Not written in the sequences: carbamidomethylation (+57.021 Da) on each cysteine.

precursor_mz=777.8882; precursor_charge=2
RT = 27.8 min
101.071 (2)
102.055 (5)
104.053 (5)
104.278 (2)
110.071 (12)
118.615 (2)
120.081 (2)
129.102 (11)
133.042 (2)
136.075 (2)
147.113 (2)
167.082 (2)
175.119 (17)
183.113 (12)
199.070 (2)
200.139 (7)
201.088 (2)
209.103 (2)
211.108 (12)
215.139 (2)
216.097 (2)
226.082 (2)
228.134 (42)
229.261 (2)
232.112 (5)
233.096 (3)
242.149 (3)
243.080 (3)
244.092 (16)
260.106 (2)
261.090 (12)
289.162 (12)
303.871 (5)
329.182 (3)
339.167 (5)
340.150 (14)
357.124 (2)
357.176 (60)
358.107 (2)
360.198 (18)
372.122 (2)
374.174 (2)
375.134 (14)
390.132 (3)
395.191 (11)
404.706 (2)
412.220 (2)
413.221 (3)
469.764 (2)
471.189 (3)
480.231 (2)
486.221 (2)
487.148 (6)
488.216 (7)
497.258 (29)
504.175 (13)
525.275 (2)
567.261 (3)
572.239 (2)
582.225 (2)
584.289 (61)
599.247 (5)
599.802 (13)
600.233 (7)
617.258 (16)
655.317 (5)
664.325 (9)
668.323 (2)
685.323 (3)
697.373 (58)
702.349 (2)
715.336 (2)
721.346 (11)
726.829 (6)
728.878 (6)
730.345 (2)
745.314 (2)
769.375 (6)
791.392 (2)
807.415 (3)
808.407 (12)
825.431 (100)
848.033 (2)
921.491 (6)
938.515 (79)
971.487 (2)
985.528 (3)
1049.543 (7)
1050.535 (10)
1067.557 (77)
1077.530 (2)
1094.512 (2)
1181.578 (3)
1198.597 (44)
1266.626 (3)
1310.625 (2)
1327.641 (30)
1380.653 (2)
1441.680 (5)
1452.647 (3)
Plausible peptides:
* LNEMEIQLSHANR 99%
Modifications: none; Calculated monoisotopic mass: 1553.7620 Da; Precursor mass error: -0.1 ppm; Intensity explained: 89%; Bond coverage: 12 of 12; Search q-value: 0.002; Cleavage: one end was not made by the enzyme; Residues whose order the peaks leave open: none
Annotation:
* 825.43 = y7
* 938.52 = y8
* 1067.56 = y9
* 584.29 = y5
* 357.18 = b3
* 697.37 = y6
* 1198.60 = y10
* 228.13 = b2
* 1327.64 = y11
* 497.26 = y4
* 360.20 = y3
* 175.12 = y1
* 244.09 = int(NE)
* 617.26 = b5
* 340.15 = b3-NH3
* 375.13 = int(NEM)
* 504.18 = int(NEME)
* 599.80 = y10++
* 289.16 = y2
* 808.41 = y7-NH3
* 261.09 = int(EM)
* 110.07 = imm H
* 211.11 = b2-NH3
* 721.35 = y12++
* 1050.54 = y9-NH3
* 664.33 = y11++
* 600.23 = b5-NH3
* 488.22 = b4
* 1049.54 = y9-H2O
* 200.14 = a2
* 769.38 = prec-NH3++
* 921.49 = y8-NH3
* 104.05 = imm M
* 599.25 = b5-H2O
* 655.32 = y11-H2O++
* 102.06 = imm E
* 1441.68 = y12
* 339.17 = b3-H2O
* 242.15 = int(IQ)
* 390.13 = int(EME)
* 567.26 = y5-NH3
* 243.08 = int(EM-H2O)
* 233.10 = int(EM-CO)
* 807.42 = y7-H2O
* 329.18 = a3
* 413.22 = y7++
* 471.19 = b4-NH3
* 1181.58 = y10-NH3
* 702.35 = a6
* 1310.63 = y11-NH3
* 374.17 = int(MEI)
* 372.12 = int(EME-H2O)
* 226.08 = int(NE-H2O)
* 730.35 = b6
* 216.10 = int(NE-CO)
* 971.49 = b8
* 525.28 = y9-H2O++
* 357.12 = int(NEM-H2O)
* 1380.65 = b12
* 209.10 = int(HA)
* 469.76 = y8++
* 480.23 = y4-NH3
* 101.07 = imm Q
* 404.71 = y7-NH3++

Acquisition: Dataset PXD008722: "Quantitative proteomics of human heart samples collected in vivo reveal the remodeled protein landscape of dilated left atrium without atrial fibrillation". Taxonomy: Homo sapiens. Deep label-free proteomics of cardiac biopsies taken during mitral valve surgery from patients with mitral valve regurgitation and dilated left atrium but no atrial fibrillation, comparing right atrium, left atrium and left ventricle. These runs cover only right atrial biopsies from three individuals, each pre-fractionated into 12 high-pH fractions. The sample: material: right atrium biopsy; clinical group: mitral valve regurgitation; fraction: 6. The protease used was trypsin. Peptides were fragmented with HCD and the spectra were recorded on Q Exactive.